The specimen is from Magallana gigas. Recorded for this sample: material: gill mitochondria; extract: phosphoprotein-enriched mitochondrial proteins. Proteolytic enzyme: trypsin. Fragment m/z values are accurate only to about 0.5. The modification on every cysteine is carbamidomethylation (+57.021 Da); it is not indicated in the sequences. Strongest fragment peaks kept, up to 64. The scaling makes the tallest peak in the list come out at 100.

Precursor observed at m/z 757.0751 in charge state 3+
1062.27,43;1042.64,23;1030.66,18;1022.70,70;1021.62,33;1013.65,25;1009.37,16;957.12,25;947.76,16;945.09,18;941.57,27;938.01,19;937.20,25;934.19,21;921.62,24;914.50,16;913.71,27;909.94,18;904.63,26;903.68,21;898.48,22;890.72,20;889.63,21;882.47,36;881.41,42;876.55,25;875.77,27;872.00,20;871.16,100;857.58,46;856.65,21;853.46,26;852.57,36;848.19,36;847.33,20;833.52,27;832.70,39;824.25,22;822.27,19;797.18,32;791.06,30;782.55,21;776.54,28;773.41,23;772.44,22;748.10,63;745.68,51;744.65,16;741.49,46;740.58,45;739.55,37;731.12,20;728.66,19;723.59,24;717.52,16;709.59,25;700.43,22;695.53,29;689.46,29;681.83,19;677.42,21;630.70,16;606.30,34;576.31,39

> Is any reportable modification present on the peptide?
Negative.

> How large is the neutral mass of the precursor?
With 1.00728 as the proton mass, (m/z − 1.00728) × 3 = 2268.203 Da.

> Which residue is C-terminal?
It is lysine (K).

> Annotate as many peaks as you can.
576.31 = y6, 689.46 = y7 +L, 852.57 = y8 +Y, 630.70 = y11++ +YML, 913.71 = y16++, 1013.65 = y18++ +TV, 709.59 = b12++, 791.06 = b13++ +Y, 941.57 = b16++ +LTS, 1062.27 = b19++ +AVA

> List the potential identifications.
{"ENTVLPLDKYMLYLTSAVAK": "99%"}